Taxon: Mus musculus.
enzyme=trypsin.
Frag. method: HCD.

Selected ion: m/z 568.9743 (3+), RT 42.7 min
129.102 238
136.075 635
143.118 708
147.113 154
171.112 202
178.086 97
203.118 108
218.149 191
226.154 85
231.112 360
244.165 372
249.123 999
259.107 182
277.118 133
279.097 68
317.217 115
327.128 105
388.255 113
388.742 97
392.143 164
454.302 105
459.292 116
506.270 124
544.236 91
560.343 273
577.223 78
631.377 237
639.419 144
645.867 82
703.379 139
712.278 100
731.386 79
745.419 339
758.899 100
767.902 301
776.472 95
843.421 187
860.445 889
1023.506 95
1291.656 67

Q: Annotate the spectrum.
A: 147.113 [y1], 244.165 [y2], 454.302 [y4], 639.419 [y6], 776.472 [y7], 388.742 [y7^2], 645.867 [y11^2], 703.379 [y12^2], 767.902 [y13^2], 171.112 [b2], 129.102 [y1-H2O], 226.154 [y2-H2O], 758.899 [y13-H2O^2], 143.118 [a2]

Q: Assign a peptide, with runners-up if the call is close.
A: GIEDKEAWHGKPLPK, secure

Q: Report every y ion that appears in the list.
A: y1, y2, y4, y6, y7, y11, y12 and y13.

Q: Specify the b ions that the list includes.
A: b2.

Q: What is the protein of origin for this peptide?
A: Transketolase (Tkt, P40142), residues 250 to 264.